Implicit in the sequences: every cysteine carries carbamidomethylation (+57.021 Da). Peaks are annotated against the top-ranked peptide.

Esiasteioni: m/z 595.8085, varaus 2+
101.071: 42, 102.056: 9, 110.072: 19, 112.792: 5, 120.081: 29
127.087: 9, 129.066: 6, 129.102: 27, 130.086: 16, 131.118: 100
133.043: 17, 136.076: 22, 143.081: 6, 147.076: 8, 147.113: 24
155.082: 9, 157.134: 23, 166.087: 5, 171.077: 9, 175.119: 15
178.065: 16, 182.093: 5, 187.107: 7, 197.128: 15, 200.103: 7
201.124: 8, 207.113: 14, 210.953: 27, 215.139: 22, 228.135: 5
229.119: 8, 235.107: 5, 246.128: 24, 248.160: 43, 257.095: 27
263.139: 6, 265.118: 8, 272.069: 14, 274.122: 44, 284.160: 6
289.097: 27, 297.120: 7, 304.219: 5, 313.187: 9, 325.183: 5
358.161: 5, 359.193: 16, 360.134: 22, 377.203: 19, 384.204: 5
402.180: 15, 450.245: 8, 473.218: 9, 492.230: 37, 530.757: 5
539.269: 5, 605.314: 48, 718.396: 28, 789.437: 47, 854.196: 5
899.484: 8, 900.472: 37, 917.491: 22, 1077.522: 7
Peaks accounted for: 605.314 = y5; 789.437 = y7; 274.122 = b2; 248.160 = y2; 101.071 = imm(Q); 900.472 = y8-17; 492.230 = y4; 718.396 = y6; 289.097 = CQ internal; 129.102 = y1-18; 246.128 = a2; 147.113 = y1; 917.491 = y8; 360.134 = CQA internal; 377.203 = y3; 133.043 = imm(C(cam)); 359.193 = y3-18; 130.086 = y1-17; 402.180 = b3; 313.187 = QAI internal; 473.218 = b4; 102.056 = imm(E); 201.124 = LD-28 internal; 229.119 = LD internal; 899.484 = y8-18; 450.245 = y8-18^2; 200.103 = QA internal; 1077.522 = y9; 539.269 = y9^2; 530.757 = y9-17^2; 358.161 = LDE internal
Call: LCQAILDETK (99%)
Modified residues: only the fixed ones; Formula: C50H87N13O18S; Precursor mass error: +1.0 ppm; Share of listed intensity explained: 58%; Source protein: Annexin A1 (ANXA1, P04083); Protein's organism: Homo sapiens

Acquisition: Biological source: Homo sapiens. The digestion used trypsin. Mass spectrometer Q Exactive HF, fragmentation HCD.